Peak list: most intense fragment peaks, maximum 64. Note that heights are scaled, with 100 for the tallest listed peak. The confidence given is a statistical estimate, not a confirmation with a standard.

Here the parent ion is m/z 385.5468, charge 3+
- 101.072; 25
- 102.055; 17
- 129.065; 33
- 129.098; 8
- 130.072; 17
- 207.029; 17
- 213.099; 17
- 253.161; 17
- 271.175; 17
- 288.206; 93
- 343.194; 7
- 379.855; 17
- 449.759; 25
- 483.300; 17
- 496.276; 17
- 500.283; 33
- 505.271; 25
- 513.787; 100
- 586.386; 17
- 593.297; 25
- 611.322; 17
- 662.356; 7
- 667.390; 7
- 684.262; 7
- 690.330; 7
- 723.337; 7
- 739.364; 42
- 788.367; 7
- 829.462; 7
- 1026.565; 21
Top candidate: GAQELRPDIR - strong, 90%
Modifications: none
Formula: C48H83N17O16
Error: -1.6 ppm
Intensity explained: 58%
Backbone bonds with an ion: 4 of 9
Protein: Anaphase-promoting complex subunit 7 (LOC101492115, A0A1S2XCY4)
Position in protein: 374-383
Stretches of unproven order: G1-A2, E4-R6, P7-D8, I9-R10
Peak assignments: a2 at 101.072 | immonium E at 102.055 | b2 at 129.065 | y2-NH3 at 271.175 | y2 at 288.206 | y7++ at 449.759 | y4 at 500.283 | y8-NH3++ at 505.271 | y8++ at 513.787 | y8 at 1026.565

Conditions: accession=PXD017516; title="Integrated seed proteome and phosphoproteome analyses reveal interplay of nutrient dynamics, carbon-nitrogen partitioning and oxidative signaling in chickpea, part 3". Organism of origin: Cicer arietinum. Phenol extraction with methanolic ammonium acetate precipitation, TFE-based in-solution trypsin digestion, TiO2 phosphopeptide enrichment; LC-MS/MS on TripleTOF 6600. The proteins were cleaved with trypsin. The instrument was TripleTOF 6600.